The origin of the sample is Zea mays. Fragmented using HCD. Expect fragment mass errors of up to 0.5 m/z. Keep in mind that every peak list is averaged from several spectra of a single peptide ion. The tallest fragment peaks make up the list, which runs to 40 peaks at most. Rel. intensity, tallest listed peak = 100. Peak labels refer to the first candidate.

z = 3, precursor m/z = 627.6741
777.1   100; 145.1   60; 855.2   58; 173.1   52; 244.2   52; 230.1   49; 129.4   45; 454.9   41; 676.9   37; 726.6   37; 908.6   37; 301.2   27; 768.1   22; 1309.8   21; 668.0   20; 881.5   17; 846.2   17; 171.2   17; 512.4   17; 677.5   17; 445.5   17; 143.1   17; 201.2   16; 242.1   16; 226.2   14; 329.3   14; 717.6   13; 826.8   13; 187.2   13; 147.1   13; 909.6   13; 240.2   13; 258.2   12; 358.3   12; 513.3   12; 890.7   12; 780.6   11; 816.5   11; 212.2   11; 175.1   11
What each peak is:
y1 +K	147.1
y2 +P	244.2
y9	908.6
y9++	454.9
y10++ +D	512.4
y13++ +TLD	676.9
y14++ +V	726.6
y15++ +T	777.1
y16++ +V	826.8
y17++ +G	855.2
y18++ +A	890.7
b2 +TA	173.1
b3 +G	230.1
b4 +V	329.3
y2-H2O	226.2
y13-H2O++	668.0
y14-H2O++	717.6
y15-H2O++	768.1
y17-H2O++	846.2
y18-H2O++	881.5
b3-H2O	212.2
a2	145.1
a4	301.2
y9 iso1	909.6
Candidate: TAGVTVTLDDPARAPATPK
Probability: 0.99
Backbone bonds with an ion: 10 of 18